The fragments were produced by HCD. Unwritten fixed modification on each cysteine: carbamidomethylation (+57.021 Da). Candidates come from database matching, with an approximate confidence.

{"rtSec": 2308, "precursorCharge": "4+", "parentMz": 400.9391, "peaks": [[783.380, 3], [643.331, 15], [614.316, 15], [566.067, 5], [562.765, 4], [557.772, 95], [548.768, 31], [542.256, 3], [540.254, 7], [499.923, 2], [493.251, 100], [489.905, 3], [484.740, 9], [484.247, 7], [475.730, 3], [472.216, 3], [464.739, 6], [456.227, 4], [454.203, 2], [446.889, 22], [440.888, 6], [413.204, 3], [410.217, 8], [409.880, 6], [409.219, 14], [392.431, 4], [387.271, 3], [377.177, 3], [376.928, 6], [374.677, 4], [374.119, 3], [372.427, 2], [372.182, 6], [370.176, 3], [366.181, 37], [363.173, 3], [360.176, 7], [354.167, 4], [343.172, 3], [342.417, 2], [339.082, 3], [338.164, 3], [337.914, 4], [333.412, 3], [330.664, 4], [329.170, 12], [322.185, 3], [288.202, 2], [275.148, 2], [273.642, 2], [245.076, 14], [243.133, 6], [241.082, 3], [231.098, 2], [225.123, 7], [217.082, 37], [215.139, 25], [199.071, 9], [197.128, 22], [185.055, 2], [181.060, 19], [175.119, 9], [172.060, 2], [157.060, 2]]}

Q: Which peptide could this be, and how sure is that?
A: DEELEGERPHSFR
Estimated confidence: confident, 99%
Close rivals: none close

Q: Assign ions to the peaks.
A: y1 at 175.119; y2 at 322.185; y3 at 409.219; y4^2 at 273.642; y5 at 643.331; y7^2 at 464.739; y8^2 at 493.251; y8^3 at 329.170; y9^2 at 557.772; y9^3 at 372.182; y10^2 at 614.316; y10^3 at 409.880; b2 at 245.076; b3 at 374.119; y7-NH3^2 at 456.227; y8-H2O^2 at 484.247; y8-NH3^2 at 484.740; y9-H2O^2 at 548.768; a2 at 217.082; int. EL-CO at 215.139; int. EL-H2O at 225.123; int. EL at 243.133; int. GER at 343.172; int. EGER at 472.216; y10^3 M+1 at 410.217

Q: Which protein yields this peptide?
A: U4/U6.U5 tri-snRNP-associated protein 1 (SART1, O43290), residues 338 to 350.

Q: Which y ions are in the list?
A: y1, y2, y3, y4, y5, y7, y8, y9 and y10.

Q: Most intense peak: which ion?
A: The peak at m/z 493.251 is the ion y8^2, which here means the last 8 residues (GERPHSFR), charge 2+.